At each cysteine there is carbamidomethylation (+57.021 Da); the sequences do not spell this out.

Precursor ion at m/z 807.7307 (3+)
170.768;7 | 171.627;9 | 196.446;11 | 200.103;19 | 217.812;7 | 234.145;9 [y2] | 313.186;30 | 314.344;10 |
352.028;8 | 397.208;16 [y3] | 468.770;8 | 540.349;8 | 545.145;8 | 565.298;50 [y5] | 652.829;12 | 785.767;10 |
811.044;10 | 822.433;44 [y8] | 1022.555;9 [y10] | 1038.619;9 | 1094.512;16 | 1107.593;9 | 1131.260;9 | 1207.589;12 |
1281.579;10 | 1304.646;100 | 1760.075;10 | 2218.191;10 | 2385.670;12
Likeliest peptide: TSAGSQSSFLGSSTTTVGTVPAYSK
Conf.: low
Precursor neutral mass: 2420.170 Da

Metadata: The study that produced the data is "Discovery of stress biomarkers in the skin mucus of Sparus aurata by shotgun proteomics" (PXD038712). The sample material stems from Sparus aurata. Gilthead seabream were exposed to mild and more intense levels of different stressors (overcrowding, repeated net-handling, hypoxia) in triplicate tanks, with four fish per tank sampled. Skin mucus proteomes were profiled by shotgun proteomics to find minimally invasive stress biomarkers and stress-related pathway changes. Sample details: material: skin mucus; treatment: hypoxia. Enzymatic digestion was performed using trypsin. The instrument in this experiment was Q Exactive.